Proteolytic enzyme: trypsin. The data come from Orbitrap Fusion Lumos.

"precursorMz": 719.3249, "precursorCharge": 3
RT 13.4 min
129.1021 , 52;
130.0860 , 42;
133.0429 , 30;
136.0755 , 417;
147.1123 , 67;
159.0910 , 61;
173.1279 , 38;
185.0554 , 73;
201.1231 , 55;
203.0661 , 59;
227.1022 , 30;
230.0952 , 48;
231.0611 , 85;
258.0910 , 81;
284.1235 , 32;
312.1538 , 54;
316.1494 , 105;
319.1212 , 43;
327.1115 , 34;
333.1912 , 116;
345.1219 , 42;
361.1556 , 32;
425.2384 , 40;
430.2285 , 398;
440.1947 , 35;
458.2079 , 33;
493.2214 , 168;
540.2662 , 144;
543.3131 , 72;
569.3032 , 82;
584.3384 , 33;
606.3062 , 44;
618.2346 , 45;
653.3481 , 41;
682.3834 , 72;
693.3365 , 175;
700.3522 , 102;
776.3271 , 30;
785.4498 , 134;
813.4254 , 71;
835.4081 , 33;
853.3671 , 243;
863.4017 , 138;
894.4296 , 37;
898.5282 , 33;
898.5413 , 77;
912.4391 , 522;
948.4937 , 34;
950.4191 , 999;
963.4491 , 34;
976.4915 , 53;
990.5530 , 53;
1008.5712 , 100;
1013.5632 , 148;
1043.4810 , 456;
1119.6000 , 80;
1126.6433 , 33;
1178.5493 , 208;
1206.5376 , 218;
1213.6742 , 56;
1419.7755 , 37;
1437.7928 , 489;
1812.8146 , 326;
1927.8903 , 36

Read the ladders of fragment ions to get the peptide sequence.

The neutral mass calculated from the precursor m/z 719.3249 and charge 3+ is 2154.953 Da.

From a start of water plus a proton (19.018), the y ions read from the C-terminal end:
y1 147.1123: +128.0945 = K
y2 333.1912: +186.0789 = W
y3 493.2214: +160.0302 = C(+57.02)
y4 606.3062: +113.0848 = L/I
y5 693.3365: +87.0303 = S
y6 853.3671: +160.0306 = C(+57.02)
y7 950.4191: +97.0520 = P
y(n) 1812.8146: +862.3955 = a gap (residues unknown)
Spacing between the final y ion and MH+: 343.15 = a gap (residues unknown)

b-ion series, N-terminus onward, starting at 1.007 (a proton):
b2 231.0611: +230.0538 = tentatively D + D
b(n) 912.4391: +681.3780 = a gap (residues unknown)
b(n) 1043.4810: +131.0419 = M
b(n) 1206.5376: +163.0566 = Y

Joining the ladders at b 231.0611 and y 1812.8146: 113.09 = L/I
Joining the ladders at b 912.4391 and y 1812.8146: 568.29 = a gap (residues unknown)

Together the steps give [230.0538 Da]L[568.29 Da]MYPC(+57.02)SLC(+57.02)WK, with each open stretch written as its mass. Read L as L or I.

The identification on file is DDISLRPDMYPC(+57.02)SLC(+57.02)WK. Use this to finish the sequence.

DD accounts for the 230.0538 gap (calc. 230.054).
SLRPD accounts for the 568.29 gap (calc. 568.297).
Total: 2154.954 Da calculated, 2154.953 Da from the precursor.

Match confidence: confident, 99%
Peak assignments: 147.1123 = y1, 333.1912 = y2, 493.2214 = y3, 606.3062 = y4, 693.3365 = y5, 853.3671 = y6, 950.4191 = y7, 863.4017 = y13++, 1812.8146 = y14, 963.4491 = y15++, 231.0611 = b2, 912.4391 = b8, 1043.4810 = b9, 1206.5376 = b10, 129.1021 = y1-H2O, 130.0860 = y1-NH3, 894.4296 = b8-H2O, 203.0661 = a2, 316.1494 = a3, 1178.5493 = a10, 173.1279 = IS-CO internal, 201.1231 = IS internal, 230.0952 = PC(+57.02)-CO internal, 258.0910 = PC(+57.02) internal, 327.1115 = PC(+57.02)S-H2O internal, 345.1219 = PC(+57.02)S internal, 361.1556 = C(+57.02)SL internal, 458.2079 = PC(+57.02)SL internal, 618.2346 = PC(+57.02)SLC(+57.02) internal, 133.0429 = Imm-C(cam), 136.0755 = Imm-Y, 159.0910 = Imm-W